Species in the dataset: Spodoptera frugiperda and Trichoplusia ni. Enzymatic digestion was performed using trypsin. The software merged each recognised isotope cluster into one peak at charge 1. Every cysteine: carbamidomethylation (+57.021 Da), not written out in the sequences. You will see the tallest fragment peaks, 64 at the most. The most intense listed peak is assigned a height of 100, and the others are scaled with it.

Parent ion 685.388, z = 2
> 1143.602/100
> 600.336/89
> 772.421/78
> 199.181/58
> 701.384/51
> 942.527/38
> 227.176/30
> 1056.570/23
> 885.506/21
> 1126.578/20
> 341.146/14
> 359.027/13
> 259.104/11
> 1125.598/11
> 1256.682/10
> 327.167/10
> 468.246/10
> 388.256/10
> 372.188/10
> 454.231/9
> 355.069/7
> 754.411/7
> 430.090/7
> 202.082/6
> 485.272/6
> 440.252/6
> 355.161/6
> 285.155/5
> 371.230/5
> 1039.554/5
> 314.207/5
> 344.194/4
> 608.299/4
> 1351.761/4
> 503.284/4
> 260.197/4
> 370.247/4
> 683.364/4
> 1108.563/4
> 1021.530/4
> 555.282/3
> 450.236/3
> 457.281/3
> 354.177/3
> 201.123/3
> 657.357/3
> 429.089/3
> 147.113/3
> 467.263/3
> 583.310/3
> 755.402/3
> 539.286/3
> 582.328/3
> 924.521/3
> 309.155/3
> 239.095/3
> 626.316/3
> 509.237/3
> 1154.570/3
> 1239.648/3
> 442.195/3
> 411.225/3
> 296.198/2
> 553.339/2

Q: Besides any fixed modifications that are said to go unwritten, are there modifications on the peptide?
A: No, none.

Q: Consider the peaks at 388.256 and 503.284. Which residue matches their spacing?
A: The gap equals 115.028 and corresponds to aspartate (D), which has a residue mass of 115.027.

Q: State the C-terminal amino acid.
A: K (lysine).

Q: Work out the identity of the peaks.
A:
147.113 y1
260.197 y2
388.256 y3
503.284 y4
600.336 y5
701.384 y6
772.421 y7
885.506 y8
942.527 y9
1056.570 y10
1143.602 y11
1256.682 y12
227.176 b2
314.207 b3
485.272 b5
370.247 y3-18
371.230 y3-17
582.328 y5-18
583.310 y5-17
754.411 y7-18
924.521 y9-18
1125.598 y11-18
1126.578 y11-17
296.198 b3-18
411.225 b4-17
467.263 b5-18
468.246 b5-17
199.181 a2
457.281 a5
201.123 int. LS
202.082 int. SN
259.104 int. SNG
285.155 int. NGL
341.146 int. PDQ
372.188 int. LSNG
442.195 int. TPDQ
454.231 int. PDQL

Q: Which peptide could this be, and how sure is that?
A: ILSNGLATPDQLK
ID confidence: secure
Other possibilities: none

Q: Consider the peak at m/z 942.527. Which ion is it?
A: That peak, m/z 942.527, is y9: the last 9 residues (GLATPDQLK), charge 1+.

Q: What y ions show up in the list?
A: y1, y2, y3, y4, y5, y6, y7, y8, y9, y10, y11 and y12.

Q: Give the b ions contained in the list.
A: b2, b3 and b5.

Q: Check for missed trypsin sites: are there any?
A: There are none.